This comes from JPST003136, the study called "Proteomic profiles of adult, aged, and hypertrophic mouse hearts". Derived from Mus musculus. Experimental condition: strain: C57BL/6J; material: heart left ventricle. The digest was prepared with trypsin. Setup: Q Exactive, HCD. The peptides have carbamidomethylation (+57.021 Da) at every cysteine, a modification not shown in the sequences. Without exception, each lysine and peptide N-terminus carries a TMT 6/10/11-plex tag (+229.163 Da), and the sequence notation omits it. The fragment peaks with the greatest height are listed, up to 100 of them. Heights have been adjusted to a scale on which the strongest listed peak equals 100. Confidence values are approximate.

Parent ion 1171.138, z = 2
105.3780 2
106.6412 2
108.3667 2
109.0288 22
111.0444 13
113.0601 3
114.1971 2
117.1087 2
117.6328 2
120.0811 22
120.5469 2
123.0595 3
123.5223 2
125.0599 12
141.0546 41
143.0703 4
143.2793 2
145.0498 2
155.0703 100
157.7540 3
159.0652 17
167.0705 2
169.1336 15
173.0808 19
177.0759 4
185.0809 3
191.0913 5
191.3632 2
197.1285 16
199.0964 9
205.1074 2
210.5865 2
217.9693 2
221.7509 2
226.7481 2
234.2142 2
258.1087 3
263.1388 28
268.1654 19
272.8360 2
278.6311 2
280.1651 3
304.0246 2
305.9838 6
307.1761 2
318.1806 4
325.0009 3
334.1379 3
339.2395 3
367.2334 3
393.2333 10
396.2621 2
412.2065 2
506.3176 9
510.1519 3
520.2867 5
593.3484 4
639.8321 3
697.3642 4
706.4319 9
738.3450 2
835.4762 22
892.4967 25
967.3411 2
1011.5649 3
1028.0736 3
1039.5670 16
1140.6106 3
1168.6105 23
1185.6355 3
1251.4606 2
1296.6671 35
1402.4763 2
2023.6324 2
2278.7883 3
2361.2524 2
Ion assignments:
- y2 +PF, 263.1388
- b1 +Y, 393.2333
- b2 +I, 506.3176
- b3 +S, 593.3484
- b4 +L, 706.4319
- b5 +E, 835.4762
- b6 +G, 892.4967
- b7 +F, 1039.5670
- b8 +E, 1168.6105
- b9 +Q, 1296.6671
- a7, 1011.5649
- a8, 1140.6106
- internal-PVA, 268.1654
- internal-AVF, 318.1806
- internal-EGF, 334.1379
- internal-PVAV, 367.2334
- imm. F, 120.0811
Possible peptides:
  YISLEGFEQPVAVFLGVPF (prob. 99%)
PTMs: only the fixed ones; Formula: C112[13C]4H170N21[15N]O29; Calculated monoisotopic mass: 2340.2609 Da; Bond coverage: 10 of 18; Protein's organism: Mus musculus; Neutral mass: 2340.261 Da